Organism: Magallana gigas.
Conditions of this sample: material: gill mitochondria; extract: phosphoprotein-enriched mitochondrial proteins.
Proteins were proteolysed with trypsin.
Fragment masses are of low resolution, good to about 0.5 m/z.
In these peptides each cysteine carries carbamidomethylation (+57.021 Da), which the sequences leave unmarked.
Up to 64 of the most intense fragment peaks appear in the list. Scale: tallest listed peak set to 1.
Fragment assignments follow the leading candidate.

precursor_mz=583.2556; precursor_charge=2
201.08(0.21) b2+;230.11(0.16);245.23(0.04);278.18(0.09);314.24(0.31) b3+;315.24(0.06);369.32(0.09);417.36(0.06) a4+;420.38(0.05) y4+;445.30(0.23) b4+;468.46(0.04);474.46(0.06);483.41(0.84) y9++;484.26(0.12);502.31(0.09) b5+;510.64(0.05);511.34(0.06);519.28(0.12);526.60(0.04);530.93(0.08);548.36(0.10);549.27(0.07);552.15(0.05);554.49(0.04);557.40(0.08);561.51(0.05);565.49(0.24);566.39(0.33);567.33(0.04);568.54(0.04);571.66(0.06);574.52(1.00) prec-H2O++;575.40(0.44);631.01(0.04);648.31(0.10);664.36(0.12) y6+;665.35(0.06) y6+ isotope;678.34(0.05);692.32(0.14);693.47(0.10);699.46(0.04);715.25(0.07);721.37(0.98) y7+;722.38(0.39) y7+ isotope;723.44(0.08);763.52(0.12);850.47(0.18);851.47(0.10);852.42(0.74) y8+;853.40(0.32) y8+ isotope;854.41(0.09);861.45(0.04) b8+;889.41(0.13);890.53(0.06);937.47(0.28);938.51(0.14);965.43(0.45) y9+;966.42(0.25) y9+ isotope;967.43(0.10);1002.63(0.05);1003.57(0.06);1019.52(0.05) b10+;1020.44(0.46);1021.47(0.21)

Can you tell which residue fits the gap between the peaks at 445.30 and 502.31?
Delta = 57.01; match: glycine (G) (residue mass 57.02).

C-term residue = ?
K (lysine).

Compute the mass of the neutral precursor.
The m/z less the proton mass (1.00728), all multiplied by 2, is 1164.497 Da.

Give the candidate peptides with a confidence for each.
{"AEIMGDEDSAK": 0.99}

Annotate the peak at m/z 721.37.
m/z 721.37 = y7+; the last 7 residues (GDEDSAK), charge 1+.

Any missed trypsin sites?
No missed cleavages.

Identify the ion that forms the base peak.
m/z 574.52 is assigned as prec-H2O++, that is, the whole peptide after loss of water.

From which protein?
Enolase 4 (CGI_10020230, K1R4Q0), residues 739 to 749.